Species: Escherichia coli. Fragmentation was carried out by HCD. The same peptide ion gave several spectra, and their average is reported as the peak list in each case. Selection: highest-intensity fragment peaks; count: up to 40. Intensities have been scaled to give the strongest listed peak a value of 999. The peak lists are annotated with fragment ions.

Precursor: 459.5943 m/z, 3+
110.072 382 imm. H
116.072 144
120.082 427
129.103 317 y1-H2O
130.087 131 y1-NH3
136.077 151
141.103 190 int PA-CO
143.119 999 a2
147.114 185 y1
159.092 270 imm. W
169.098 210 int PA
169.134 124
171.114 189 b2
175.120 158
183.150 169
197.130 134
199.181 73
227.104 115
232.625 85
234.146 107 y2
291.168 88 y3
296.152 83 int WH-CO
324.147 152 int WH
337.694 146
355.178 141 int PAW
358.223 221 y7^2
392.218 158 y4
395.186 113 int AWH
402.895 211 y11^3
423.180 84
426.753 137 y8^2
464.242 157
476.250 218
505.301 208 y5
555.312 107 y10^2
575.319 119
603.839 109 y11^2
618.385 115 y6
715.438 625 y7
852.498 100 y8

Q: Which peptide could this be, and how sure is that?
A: GLPAWHPLLTGSK
Match confidence: confident